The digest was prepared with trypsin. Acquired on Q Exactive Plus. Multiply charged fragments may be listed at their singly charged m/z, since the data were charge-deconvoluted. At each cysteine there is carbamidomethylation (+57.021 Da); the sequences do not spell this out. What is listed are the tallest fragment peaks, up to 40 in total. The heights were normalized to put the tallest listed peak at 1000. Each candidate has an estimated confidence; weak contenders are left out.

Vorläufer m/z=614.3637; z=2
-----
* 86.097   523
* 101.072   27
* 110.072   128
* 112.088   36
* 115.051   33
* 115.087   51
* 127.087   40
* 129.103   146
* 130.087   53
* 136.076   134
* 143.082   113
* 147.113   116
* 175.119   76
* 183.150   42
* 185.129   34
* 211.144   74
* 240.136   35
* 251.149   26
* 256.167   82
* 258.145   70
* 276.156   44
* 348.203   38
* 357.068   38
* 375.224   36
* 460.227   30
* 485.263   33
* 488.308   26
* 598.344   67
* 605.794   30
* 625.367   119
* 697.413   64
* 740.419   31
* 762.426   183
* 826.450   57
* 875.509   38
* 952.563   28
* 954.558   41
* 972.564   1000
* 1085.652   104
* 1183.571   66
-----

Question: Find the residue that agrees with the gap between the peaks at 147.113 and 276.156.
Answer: gap=129.043; residue=glutamate (E); residue mass=129.043

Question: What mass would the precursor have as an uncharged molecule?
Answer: Applying (m/z − 1.00728) × 2 yields 1226.713 Da.

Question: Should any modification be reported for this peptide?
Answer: The answer is no.

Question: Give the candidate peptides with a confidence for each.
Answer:
* AALPLHHLVEK 0.99

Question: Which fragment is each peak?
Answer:
  147.11 y1
  276.16 y2
  375.22 y3
  488.31 y4
  625.37 y5
  762.43 y6
  875.51 y7
  972.56 y8
  1085.65 y9
  143.08 b2
  256.17 b3
  740.42 b7
  129.10 y1-H2O
  130.09 y1-NH3
  258.15 y2-H2O
  954.56 y8-H2O
  115.09 a2
  183.15 internal LP-CO
  185.13 internal AL
  211.14 internal LP
  251.15 internal LH
  348.20 internal PLH
  485.26 internal PLHH
  598.34 internal PLHHL
  697.41 internal PLHHLV
  86.10 imm(L/I)
  110.07 imm(H)

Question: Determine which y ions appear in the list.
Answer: y1, y2, y3, y4, y5, y6, y7, y8 and y9.

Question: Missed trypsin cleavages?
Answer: Missed cleavages: none.

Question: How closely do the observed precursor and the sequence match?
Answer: Since the calculated m/z is 614.3640, the error works out to -0.6 ppm.